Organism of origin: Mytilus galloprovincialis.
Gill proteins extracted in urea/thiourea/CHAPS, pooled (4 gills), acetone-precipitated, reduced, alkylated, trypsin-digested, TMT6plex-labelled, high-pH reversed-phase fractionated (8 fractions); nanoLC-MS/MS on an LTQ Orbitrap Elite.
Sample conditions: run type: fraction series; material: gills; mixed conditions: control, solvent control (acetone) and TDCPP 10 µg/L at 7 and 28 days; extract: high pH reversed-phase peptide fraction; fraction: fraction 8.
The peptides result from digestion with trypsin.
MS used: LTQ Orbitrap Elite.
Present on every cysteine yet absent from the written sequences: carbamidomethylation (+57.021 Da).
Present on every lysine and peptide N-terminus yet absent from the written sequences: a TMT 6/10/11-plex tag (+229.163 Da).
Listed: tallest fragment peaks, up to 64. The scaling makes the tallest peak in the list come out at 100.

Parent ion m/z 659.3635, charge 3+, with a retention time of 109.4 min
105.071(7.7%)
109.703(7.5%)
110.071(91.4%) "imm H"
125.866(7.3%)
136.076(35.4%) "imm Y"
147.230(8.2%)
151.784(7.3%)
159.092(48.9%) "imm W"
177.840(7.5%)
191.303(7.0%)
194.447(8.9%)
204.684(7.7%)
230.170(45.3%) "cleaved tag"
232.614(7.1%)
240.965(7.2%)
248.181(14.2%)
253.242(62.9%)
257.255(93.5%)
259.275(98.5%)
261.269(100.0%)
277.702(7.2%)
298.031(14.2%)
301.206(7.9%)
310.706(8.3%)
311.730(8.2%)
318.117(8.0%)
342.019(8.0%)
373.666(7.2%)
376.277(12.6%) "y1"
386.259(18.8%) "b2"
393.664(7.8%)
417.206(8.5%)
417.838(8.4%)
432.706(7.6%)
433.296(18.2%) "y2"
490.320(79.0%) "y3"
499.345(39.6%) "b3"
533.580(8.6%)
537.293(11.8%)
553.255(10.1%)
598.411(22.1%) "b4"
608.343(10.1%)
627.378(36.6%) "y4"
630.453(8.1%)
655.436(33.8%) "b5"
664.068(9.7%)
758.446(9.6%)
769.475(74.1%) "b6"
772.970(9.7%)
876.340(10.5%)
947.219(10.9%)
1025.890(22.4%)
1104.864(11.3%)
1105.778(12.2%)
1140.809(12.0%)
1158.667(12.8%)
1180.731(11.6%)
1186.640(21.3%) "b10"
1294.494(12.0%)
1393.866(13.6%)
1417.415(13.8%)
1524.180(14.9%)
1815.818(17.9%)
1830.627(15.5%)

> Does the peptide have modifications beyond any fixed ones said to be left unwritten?
No, none.

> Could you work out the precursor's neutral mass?
Taking the proton mass 1.00728 off the m/z and then multiplying by 3 gives 1975.069 Da.

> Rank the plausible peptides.
GVLVGNWSGSYHGGK
Conf.: 0.99
Competing matches: none close

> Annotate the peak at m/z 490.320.
For m/z 490.320, the assignment is y3: the last 3 residues (GGK), charge 1+.

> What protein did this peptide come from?
Transglutaminase 1 (MGAL_10B017019, A0A8B6CK43), residues 224 to 238.